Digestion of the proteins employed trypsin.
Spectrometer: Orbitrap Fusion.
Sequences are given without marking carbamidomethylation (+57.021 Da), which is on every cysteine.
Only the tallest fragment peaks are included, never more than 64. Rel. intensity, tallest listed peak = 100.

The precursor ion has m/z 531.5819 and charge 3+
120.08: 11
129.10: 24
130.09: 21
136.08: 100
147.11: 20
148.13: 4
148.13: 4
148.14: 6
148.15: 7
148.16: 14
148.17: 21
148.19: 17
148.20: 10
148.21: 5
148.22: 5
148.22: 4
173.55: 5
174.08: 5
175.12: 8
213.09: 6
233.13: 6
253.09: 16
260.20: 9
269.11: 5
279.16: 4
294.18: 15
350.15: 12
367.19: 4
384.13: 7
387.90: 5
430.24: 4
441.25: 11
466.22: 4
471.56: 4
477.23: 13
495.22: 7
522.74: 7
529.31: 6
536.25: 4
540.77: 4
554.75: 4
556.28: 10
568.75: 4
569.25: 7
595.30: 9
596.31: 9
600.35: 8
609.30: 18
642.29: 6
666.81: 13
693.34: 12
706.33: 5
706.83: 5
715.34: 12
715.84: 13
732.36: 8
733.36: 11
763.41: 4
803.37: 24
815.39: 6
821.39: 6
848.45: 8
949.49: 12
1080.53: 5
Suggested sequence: YPDHMKQHDFFK
Confidence in the match: 99%
Elemental formula: C74H101N19O19S
Precursor error: -0.2 ppm
Intensity explained: 57%
Source protein: Green fluorescent protein (GFP, P42212)
Residues: 74-85
Measured neutral mass: 1591.724 Da
Order not fixed by the main ion series: none
Assignments: 120.08 = Imm-F | 129.10 = y1-H2O | 130.09 = y1-NH3 | 136.08 = Imm-Y | 147.11 = y1 | 213.09 = PD internal | 233.13 = a2 | 253.09 = DH internal | 269.11 = HM internal | 294.18 = y2 | 350.15 = PDH internal | 384.13 = DHM internal | 441.25 = y3 | 477.23 = y11+++ | 540.77 = y8++ | 556.28 = y4 | 609.30 = y9++ | 666.81 = y10++ | 693.34 = y5 | 706.33 = y11-H2O++ | 706.83 = y11-NH3++ | 715.34 = y11++ | 715.84 = y11++ iso1 | 821.39 = y6 | 949.49 = y7 | 1080.53 = y8